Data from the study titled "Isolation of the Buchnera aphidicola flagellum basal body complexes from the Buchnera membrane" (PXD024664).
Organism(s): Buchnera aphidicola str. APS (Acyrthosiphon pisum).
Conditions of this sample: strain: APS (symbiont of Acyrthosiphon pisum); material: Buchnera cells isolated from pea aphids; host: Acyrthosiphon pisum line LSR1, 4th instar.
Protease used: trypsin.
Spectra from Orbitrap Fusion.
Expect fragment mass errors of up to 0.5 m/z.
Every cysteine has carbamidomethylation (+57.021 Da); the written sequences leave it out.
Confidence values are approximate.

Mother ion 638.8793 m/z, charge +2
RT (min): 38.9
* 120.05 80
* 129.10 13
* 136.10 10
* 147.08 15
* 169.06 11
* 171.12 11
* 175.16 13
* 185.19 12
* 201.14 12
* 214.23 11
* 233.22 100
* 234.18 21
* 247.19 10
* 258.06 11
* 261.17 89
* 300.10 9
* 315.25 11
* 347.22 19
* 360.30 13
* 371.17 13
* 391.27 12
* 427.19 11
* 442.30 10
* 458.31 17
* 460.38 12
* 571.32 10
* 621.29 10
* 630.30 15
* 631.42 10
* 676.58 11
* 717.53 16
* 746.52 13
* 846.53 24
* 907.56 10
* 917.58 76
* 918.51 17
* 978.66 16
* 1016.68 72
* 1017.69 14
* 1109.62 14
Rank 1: FLVAESGILISK
Probability: 0.99
Formula: C60H101N13O17
Theoretical neutral mass: 1275.7438 Da
Error: +0.2 ppm
Bond coverage: 8 of 11
Peak assignments: y1-H2O 129.10 | y1 147.08 | a2 233.22 | y2 234.18 | b2 261.17 | y3 347.22 | b3 360.30 | y4-H2O 442.30 | y4 460.38 | y7 717.53 | y8 846.53 | y9 917.58 | y9 M+1 918.51 | y10 1016.68 | y10 M+1 1017.69